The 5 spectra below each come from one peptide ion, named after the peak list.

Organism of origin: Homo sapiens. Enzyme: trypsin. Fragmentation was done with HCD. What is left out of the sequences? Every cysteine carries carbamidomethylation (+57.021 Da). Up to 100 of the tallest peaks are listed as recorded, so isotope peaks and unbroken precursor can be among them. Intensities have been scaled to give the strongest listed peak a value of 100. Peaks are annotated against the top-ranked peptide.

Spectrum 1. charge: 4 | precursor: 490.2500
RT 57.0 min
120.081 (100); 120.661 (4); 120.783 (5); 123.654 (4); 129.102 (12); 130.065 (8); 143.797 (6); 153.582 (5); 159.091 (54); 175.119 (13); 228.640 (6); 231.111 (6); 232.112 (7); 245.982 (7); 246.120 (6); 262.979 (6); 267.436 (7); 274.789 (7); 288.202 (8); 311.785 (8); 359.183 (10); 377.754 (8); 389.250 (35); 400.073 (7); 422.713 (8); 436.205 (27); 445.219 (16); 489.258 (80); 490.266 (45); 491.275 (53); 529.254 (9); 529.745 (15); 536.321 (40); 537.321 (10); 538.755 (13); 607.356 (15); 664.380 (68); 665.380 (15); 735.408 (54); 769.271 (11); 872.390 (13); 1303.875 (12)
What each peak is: 120.081 = imm(F); 159.091 = imm(W); 175.119 = y1; 288.202 = y2; 389.250 = y3; 436.205 = b8-H2O++; 445.219 = b8++; 529.254 = b9-H2O++; 529.745 = b9-NH3++; 536.321 = y4; 537.321 = y4 isotope; 607.356 = y5; 664.380 = y6; 665.380 = y6 isotope; 735.408 = y7; 872.390 = b8-NH3
Match: QHSLHSAQWFAGAFTLR with an M+1 precursor
Assignment confidence: probable
Monoisotopic mass: 1955.9755 Da; Bonds covered: 8 of 16

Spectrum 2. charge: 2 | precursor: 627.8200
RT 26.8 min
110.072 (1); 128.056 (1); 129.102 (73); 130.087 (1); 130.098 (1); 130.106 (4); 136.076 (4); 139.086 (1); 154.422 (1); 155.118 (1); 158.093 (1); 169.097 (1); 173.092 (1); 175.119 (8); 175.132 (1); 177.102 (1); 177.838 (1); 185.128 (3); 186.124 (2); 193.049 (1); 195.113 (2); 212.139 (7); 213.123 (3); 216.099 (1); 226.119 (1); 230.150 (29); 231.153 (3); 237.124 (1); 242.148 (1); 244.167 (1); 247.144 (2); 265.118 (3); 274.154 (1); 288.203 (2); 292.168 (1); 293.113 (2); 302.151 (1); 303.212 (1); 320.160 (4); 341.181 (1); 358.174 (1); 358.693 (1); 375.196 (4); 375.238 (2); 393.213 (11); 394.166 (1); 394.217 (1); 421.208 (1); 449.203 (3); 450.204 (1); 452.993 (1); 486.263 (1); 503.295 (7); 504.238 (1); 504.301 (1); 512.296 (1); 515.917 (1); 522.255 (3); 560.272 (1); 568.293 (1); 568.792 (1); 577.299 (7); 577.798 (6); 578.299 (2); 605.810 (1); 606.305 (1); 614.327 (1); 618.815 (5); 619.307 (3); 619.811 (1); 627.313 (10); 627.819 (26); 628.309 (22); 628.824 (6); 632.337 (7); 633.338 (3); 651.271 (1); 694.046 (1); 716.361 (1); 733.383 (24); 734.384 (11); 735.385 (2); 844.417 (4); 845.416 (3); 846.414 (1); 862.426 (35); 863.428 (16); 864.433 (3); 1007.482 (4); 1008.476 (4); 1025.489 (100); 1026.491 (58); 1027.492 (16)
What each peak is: 136.076 = imm(Y); 158.093 = y1-NH3; 175.119 = y1; 212.139 = b2-H2O; 213.123 = b2-NH3; 216.099 = internal QS; 230.150 = b2; 231.153 = b2 isotope; 265.118 = internal YQ[Deamidated]-CO; 288.203 = y2; 292.168 = internal KY; 293.113 = internal YQ[Deamidated]; 375.238 = y3; 393.213 = b3; 394.217 = b3 isotope; 421.208 = internal KYQ[Deamidated]; 486.263 = y4-NH3; 503.295 = y4; 504.301 = y4 isotope; 522.255 = b4; 568.293 = y9-H2O++; 568.792 = y9-H2O++ isotope; 577.299 = y9++; 577.798 = y9++ isotope; 578.299 = y9++ 2nd isotope; 614.327 = y5-H2O; 618.815 = prec-H2O++; 619.307 = prec-NH3++; 619.811 = prec-NH3++ isotope; 627.819 = prec++; 632.337 = y5; 633.338 = y5 isotope; 716.361 = y6-NH3; 733.383 = y6; 734.384 = y6 isotope; 735.385 = y6 2nd isotope; 844.417 = y7-H2O; 845.416 = y7-H2O isotope; 846.414 = y7-H2O 2nd isotope; 862.426 = y7; 863.428 = y7 isotope; 864.433 = y7 2nd isotope; 1007.482 = y8-H2O; 1025.489 = y8; 1026.491 = y8 isotope; 1027.492 = y8 2nd isotope
Match: TKYQ[Deamidated]TEQSLR
Assignment confidence: confident
Monoisotopic mass: 1253.6252 Da; Bonds covered: 9 of 9

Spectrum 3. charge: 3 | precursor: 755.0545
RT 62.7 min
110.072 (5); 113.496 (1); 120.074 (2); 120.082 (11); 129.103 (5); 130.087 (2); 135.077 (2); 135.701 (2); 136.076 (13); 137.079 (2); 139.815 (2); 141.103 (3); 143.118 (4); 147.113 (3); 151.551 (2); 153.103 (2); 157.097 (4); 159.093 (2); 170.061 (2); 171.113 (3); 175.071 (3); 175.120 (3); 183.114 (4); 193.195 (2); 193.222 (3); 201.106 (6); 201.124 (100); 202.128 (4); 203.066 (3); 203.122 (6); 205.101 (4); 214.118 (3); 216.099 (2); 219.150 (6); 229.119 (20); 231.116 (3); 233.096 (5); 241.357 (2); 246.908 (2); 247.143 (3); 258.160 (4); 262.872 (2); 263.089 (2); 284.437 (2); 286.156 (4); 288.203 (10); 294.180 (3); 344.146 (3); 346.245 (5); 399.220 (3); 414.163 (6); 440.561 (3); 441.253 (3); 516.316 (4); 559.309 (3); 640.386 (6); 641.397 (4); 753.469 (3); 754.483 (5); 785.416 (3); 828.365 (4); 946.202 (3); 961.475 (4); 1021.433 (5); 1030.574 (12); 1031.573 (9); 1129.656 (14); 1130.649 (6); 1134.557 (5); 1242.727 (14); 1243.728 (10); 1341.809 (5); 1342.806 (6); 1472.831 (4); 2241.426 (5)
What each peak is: 120.082 = imm(F); 129.103 = y1-H2O; 130.087 = y1-NH3; 136.076 = imm(Y); 137.079 = imm(Y) isotope; 147.113 = y1; 175.071 = internal DS-CO; 201.124 = a2; 202.128 = a2 isotope; 203.066 = internal DS; 203.122 = internal MV-CO; 205.101 = internal TM-CO; 214.118 = internal VN; 216.099 = internal SQ; 229.119 = b2; 231.116 = internal MV; 233.096 = internal TM; 263.089 = internal MM; 344.146 = b3; 346.245 = y3; 640.386 = y5; 1021.433 = b9; 1030.574 = y8; 1031.573 = y8 isotope; 1129.656 = y9; 1242.727 = y10; 1243.728 = y10 isotope; 1341.809 = y11; 1342.806 = y11 isotope; 1472.831 = y12
Match: DLDSQTMMVLVNYIFFKAK
Assignment confidence: confident
Monoisotopic mass: 2262.1428 Da; Bonds covered: 10 of 18

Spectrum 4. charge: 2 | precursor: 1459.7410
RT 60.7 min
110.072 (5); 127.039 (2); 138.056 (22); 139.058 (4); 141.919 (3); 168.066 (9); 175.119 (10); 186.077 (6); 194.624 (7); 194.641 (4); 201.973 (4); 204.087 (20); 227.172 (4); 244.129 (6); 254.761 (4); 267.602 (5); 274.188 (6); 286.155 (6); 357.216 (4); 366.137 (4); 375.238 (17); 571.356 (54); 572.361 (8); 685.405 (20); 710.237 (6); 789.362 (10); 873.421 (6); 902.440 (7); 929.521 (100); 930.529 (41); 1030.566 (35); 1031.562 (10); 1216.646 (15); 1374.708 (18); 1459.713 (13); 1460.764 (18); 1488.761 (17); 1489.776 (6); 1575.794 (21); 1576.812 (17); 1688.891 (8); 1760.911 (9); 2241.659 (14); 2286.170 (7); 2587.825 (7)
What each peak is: 175.119 = y1; 244.129 = b3; 274.188 = y2; 357.216 = b4; 375.238 = y3; 571.356 = y5; 572.361 = y5 isotope; 685.405 = y6; 789.362 = b8; 902.440 = b9; 929.521 = y8; 930.529 = y8 isotope; 1030.566 = y9; 1031.562 = y9 isotope; 1216.646 = y10; 1374.708 = y12; 1488.761 = y13; 1489.776 = y13 isotope; 1575.794 = y14; 1688.891 = y15
Match: SGVISDTELQQALSNGTWTPFNPVTVR with an M+1 precursor
Assignment confidence: probable
Monoisotopic mass: 2916.4618 Da; Bonds covered: 16 of 26

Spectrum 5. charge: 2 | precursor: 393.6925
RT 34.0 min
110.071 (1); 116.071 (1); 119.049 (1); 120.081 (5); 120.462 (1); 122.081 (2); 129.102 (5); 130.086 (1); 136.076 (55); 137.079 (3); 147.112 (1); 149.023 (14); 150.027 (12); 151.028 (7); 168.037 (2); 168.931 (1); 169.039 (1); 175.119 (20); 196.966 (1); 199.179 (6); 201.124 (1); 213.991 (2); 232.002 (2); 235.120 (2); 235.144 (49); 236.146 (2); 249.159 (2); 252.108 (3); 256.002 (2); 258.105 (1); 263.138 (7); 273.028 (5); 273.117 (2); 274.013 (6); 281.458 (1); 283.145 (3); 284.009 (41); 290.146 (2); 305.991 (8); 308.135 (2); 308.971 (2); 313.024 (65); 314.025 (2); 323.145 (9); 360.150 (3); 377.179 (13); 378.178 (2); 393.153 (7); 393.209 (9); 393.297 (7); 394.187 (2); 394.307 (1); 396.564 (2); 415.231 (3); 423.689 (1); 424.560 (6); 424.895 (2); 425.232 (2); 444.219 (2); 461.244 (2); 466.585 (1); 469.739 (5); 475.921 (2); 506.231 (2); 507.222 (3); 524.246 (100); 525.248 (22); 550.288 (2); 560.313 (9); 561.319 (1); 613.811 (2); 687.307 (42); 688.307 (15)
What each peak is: 120.081 = imm(F); 136.076 = imm(Y); 137.079 = imm(Y) isotope; 175.119 = y1; 235.144 = a2; 236.146 = a2 isotope; 263.138 = b2; 273.117 = y2-NH3; 290.146 = y2; 360.150 = y3-NH3; 377.179 = y3; 378.178 = y3 isotope; 506.231 = y4-H2O; 507.222 = y4-NH3; 524.246 = y4; 525.248 = y4 isotope; 687.307 = y5; 688.307 = y5 isotope
Match: VYFSDR
Assignment confidence: confident
Monoisotopic mass: 785.3708 Da; Bonds covered: 5 of 5